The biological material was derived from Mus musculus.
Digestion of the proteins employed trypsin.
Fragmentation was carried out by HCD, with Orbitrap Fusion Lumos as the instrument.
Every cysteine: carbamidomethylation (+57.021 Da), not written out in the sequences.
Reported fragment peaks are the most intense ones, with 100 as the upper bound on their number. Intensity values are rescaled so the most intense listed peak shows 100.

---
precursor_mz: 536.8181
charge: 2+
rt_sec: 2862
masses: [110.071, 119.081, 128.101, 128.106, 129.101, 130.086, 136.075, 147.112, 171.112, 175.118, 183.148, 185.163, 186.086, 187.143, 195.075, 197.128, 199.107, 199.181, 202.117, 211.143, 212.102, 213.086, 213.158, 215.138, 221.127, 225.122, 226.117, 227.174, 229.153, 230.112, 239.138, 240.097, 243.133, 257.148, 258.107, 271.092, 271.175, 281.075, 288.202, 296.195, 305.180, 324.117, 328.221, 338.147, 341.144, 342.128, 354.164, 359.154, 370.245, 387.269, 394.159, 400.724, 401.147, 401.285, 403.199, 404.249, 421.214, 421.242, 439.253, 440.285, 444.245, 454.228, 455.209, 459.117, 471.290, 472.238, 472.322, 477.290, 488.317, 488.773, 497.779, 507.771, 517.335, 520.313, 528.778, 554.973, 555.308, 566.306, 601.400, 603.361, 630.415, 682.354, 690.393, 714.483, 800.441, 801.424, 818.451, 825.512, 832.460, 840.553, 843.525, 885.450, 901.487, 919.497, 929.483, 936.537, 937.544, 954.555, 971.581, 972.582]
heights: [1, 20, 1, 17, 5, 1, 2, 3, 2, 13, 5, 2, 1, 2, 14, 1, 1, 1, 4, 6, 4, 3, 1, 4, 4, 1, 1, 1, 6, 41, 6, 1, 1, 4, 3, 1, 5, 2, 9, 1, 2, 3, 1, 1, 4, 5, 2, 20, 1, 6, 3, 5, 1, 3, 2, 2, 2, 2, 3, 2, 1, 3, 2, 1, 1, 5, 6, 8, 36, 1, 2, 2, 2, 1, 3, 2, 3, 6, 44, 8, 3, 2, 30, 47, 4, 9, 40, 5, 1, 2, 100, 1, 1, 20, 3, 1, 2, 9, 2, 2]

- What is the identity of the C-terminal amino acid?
  R, arginine.

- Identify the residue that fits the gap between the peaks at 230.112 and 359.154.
  That is a gap of 129.042, so it matches glutamine (Q) with deamidation (residue mass 129.043).

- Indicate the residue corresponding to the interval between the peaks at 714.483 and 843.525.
  gap=129.042; residue=glutamine (Q) with deamidation; residue mass=129.043

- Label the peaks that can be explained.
  - 175.118: y1 +R
- 288.202: y2 +L
- 387.269: y3 +V
- 488.317: y4 +T
- 601.400: y5 +I
- 714.483: y6 +L
- 843.525: y7 +Q(deam)
- 971.581: y8 +Q
- 230.112: b2 +TQ
- 359.154: b3 +Q(deam)
- 472.238: b4 +L
- 271.175: y2-NH3
- 370.245: y3-NH3
- 471.290: y4-NH3
- 825.512: y7-H2O
- 954.555: y8-NH3
- 477.290: y8-H2O^2
- 212.102: b2-H2O
- 213.086: b2-NH3
- 341.144: b3-H2O
- 342.128: b3-NH3
- 454.228: b4-H2O
- 455.209: b4-NH3
- 202.117: a2
- 444.245: a4
- 185.163: int VL-CO
- 187.143: int IT-CO
- 197.128: int IT-H2O
- 199.181: int LI-CO
- 213.158: int VL
- 215.138: int IT
- 227.174: int LI
- 243.133: int Q(deam)L
- 258.107: int QQ(deam)
- 328.221: int LIT
- 972.582: y8 isotope

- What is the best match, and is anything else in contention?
  TQQ(deam)LITVLR, probability 0.99

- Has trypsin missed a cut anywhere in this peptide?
  None present.